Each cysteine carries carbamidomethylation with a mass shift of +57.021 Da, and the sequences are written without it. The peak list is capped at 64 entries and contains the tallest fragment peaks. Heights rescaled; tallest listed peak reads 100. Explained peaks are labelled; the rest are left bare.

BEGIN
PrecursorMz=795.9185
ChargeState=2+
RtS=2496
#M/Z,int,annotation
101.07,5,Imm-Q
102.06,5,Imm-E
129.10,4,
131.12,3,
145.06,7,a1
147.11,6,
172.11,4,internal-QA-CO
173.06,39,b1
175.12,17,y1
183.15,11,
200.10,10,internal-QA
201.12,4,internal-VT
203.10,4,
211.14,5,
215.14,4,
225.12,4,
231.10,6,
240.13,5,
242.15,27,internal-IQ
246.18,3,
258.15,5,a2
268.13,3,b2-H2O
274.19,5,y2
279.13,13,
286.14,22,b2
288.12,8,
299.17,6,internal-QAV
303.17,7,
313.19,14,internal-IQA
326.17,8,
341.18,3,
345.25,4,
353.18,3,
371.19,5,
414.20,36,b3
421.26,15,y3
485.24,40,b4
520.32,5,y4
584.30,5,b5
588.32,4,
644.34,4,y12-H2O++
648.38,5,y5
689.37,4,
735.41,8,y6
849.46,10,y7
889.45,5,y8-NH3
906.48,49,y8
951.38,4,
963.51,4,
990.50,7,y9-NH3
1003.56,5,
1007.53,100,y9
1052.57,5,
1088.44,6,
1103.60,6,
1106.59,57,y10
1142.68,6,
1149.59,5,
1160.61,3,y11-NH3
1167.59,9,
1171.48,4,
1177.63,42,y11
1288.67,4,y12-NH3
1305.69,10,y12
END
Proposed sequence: (+43.01)-EIQAVTGNSQVFVR, strong, 90%
Precursor error: +3.9 ppm | Explained intensity: 78% | Cleavages seen: 13 of 13 | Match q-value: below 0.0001 | From protein: Retinol dehydrogenase 11 (Rdh11, Q9QYF1) | Protein positions: 81-94 | Observed mass: 1589.822 Da

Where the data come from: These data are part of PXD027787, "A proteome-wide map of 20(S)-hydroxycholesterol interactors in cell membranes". The sample is from Mus musculus. Experimental condition: strain: NIH3T3; material: cell lysate; extract: biotinylated 20(S)-hydroxycholesterol probe pulldown. Enzyme used for proteolysis: trypsin. The spectra were recorded with HCD fragmentation.